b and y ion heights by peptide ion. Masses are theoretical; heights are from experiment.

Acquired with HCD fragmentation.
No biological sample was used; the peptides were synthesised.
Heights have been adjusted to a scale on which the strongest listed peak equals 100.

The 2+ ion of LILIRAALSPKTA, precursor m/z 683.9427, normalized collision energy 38
191.103	14	y2+
227.175	26	b2+
319.198	7	y3+
340.259	10	b3+
376.263	2	b7++
416.250	15	y4+
453.344	2	b4+
503.282	4	y5+
524.847	1	b10++
609.445	9	b5+
639.419	27	b12++
680.482	4	b6+
751.519	18	b7+
758.441	1	y8+
864.603	32	b8+
914.542	3	y9+
951.635	100	b9+
1027.626	5	y10+
1140.710	10	y11+
1176.783	13	b11+
1253.794	2	y12+

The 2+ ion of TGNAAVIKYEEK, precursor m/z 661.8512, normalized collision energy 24
147.113	26	y1+
159.076	12	b2+
273.119	50	b3+
276.155	63	y2+
344.156	50	b4+
405.198	10	y3+
415.194	42	b5+
490.277	6	y8++
514.262	39	b6+
525.795	17	y9++
568.261	43	y4+
582.817	70	y10++
588.798	2	b11++
611.327	30	y11++
627.346	22	b7+
696.356	58	y5+
755.441	7	b8+
809.440	100	y6+
908.509	95	y7+
918.504	11	b9+
979.546	91	y8+
1047.547	57	b10+
1050.583	32	y9+
1164.626	7	y10+
1176.589	22	b11+

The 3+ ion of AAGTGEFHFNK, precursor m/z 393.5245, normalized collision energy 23
131.081	5	y2++
143.081	28	b2+
147.113	9	y1+
200.103	1	b3+
261.156	5	y2+
346.679	3	y5++
408.224	7	y3+
411.201	2	y6++
439.711	21	y7++
490.235	18	y8++
518.746	100	y9++
554.265	35	y10++
692.352	7	y5+
821.394	2	y6+
878.416	10	y7+
979.463	1	y8+

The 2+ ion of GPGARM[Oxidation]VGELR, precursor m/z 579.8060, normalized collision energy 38
155.081	8	b2+
175.119	48	y1+
212.103	9	b3+
283.140	7	b4+
287.171	5	y5++
288.203	100	y2+
439.241	10	b5+
474.258	8	y8++
474.267	8	y4+
573.336	11	y5+
871.409	12	b9+

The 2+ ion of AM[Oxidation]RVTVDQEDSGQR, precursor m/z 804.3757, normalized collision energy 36
175.119	18	y1+
360.199	4	y3+
447.231	100	y4+
562.258	12	y5+
695.339	3	y12++
789.392	5	b7+
819.359	50	y7+
934.386	21	y8+
1033.454	16	y9+
1134.502	24	y10+
1161.521	9	b10+
1233.571	18	y11+

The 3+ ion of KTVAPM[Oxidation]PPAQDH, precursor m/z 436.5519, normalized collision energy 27
156.077	22	y1+
230.150	1	b2+
249.158	31	b5++
271.104	3	y2+
284.130	2	y5++
322.675	18	b6++
329.218	4	b3+
332.656	46	y6++
399.162	2	y3+
400.255	92	b4+
406.174	1	y7++
454.700	9	y8++
470.199	7	y4+
490.219	2	y9++
497.308	27	b5+
567.252	36	y5+
644.344	21	b6+
664.305	100	y6+
811.340	1	y7+

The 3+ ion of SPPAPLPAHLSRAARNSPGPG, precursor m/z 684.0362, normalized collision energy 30
173.092	2	y2+
185.092	19	b2+
282.145	8	b3+
327.166	1	y4+
353.182	10	b4+
563.319	1	b6+
744.395	13	y15++
800.937	2	y16++
849.463	56	y17++
884.982	15	y18++
933.508	100	y19++
982.518	1	y10+

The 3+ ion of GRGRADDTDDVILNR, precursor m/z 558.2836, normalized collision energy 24
175.119	13	y1+
214.130	3	b2+
307.162	56	b6++
364.675	100	b7++
402.246	9	y3+
472.713	60	b9++
515.330	14	y4+
530.226	74	b10++
579.760	8	b11++
614.398	32	y5+
636.302	12	b12++
692.844	5	b13++
729.425	19	y6+
749.866	12	b14++
844.452	3	y7+
945.500	23	y8+
1060.527	12	y9+

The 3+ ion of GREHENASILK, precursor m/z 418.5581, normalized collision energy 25
147.113	94	y1+
240.619	46	b4++
260.197	42	y2+
305.141	62	b5++
343.172	2	b3+
362.162	41	b6++
373.281	10	y3+
397.681	41	b7++
441.197	100	b8++
460.313	25	y4+
480.231	87	b4+
497.739	40	b9++
531.350	31	y5+
554.281	17	b10++
609.274	7	b5+
645.393	32	y6+
774.436	13	y7+
794.354	3	b7+
881.386	20	b8+
994.470	18	b9+

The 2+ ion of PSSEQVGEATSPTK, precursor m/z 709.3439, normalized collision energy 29
147.113	7	y1+
185.092	29	b2+
248.160	3	y2+
272.124	9	b3+
345.213	34	y3+
401.167	22	b4+
432.245	20	y4+
529.225	32	b5+
533.293	10	y5+
604.330	20	y6+
617.302	4	y12++
628.294	34	b6+
685.315	3	b7+
733.373	11	y7+
790.394	100	y8+
814.358	8	b8+
885.395	6	b9+
889.463	49	y9+
986.443	5	b10+
1017.521	25	y10+
1073.475	7	b11+
1146.564	11	y11+
1233.596	35	y12+
1320.628	25	y13+

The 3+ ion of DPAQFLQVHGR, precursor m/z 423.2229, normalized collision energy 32
175.119	29	y1+
213.087	40	b2+
232.140	45	y2+
234.638	7	y4++
284.124	19	b3+
298.667	7	y5++
355.209	24	y6++
369.199	100	y3+
412.183	9	b4+
428.743	16	y7++
468.268	84	y4+
492.772	4	y8++
528.291	20	y9++
559.251	9	b5+
596.326	75	y5+
672.335	4	b6+
709.410	50	y6+
856.479	41	y7+
984.537	1	y8+

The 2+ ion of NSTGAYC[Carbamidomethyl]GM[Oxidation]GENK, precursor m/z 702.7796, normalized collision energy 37
147.113	20	y1+
202.082	98	b2+
261.156	72	y2+
303.130	9	b3+
390.198	11	y3+
406.157	10	y7++
431.188	9	b5+
447.220	74	y4+
487.689	16	y8++
594.252	24	b6+
594.255	24	y5+
651.277	89	y6+
811.304	100	b8+
811.307	100	y7+
974.371	68	y8+
1045.408	21	y9+
1102.429	65	y10+
1203.477	14	y11+

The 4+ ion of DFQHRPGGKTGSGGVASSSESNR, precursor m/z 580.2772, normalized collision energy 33
175.119	10	y1+
263.103	8	b2+
289.162	4	y2+
296.638	7	y5++
299.144	1	b8+++
340.154	8	y6++
342.664	8	b5++
376.194	46	y3+
383.670	4	y7++
391.161	5	b3+
419.188	1	y8++
442.550	1	b13+++
461.557	8	b14+++
494.580	15	b15+++
505.237	48	y4+
512.260	6	b9++
518.259	8	b16+++
528.220	9	b4+
547.269	5	b17+++
562.783	2	b10++
576.280	5	b18+++
591.294	3	b11++
592.269	88	y5+
597.630	2	y19+++
634.810	5	b12++
643.316	8	y20+++
663.321	5	b13++
679.301	84	y6+
684.321	36	b5+
686.002	3	y21+++
691.832	57	b14++
741.366	56	b15++
766.333	100	y7+
776.884	23	b16++
817.890	1	y18++
820.400	10	b17++
837.370	48	y8+
863.916	2	b18++
895.417	2	b8+
936.438	1	y9+
1023.512	1	b9+